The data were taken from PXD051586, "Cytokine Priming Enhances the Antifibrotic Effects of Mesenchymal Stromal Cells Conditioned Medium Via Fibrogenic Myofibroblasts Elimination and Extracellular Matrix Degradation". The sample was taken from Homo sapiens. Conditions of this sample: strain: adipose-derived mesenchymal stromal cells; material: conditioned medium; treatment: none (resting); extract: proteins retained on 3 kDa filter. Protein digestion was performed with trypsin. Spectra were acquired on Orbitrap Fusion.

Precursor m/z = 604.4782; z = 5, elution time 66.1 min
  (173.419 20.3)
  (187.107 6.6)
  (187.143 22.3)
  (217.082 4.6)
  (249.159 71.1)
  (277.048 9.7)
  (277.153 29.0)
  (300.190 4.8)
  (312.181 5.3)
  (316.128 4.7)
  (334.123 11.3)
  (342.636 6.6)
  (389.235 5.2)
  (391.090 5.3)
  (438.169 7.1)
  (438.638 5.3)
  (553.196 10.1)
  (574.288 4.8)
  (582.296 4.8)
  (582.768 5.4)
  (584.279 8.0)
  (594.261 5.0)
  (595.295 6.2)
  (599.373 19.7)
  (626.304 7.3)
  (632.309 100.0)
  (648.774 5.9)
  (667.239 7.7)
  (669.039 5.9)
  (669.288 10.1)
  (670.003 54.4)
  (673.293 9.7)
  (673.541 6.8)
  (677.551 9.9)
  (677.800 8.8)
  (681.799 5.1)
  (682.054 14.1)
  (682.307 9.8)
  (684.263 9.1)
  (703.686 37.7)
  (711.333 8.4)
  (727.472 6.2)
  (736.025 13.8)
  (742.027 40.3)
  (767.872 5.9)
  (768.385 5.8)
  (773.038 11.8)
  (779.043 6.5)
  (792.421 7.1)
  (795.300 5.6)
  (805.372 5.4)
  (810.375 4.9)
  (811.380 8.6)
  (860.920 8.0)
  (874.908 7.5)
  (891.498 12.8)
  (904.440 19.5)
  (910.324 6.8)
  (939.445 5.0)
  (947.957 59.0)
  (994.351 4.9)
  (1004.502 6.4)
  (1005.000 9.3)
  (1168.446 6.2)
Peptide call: YIC(+58.01)DNQDTISSK(+58.01)LKEC(+58.01)C(+58.01)DKPLLEK
Confidence in the match: 70%
Precursor neutral mass: 3017.355 Da
Peak assignments:
mz,ion
217.082,int. DT
249.159,a2
277.048,int. C(+58.01)D
277.153,b2
300.190,y5^2
389.235,y3
391.090,int. C(+58.01)DN
438.169,b3
553.196,b4
574.288,y13^3
582.768,y9^2
599.373,y5
632.309,y15^3
667.239,b5
670.003,y16^3
703.686,y17^3
711.333,y11^2
727.472,y6
742.027,y18^3
767.872,y12^2
795.300,b6
860.920,y13^2
904.440,y14^2
910.324,b7
939.445,y15-NH3^2
947.957,y15^2
994.351,b8-NH3
1004.502,y16^2
1005.000,y16^2 iso1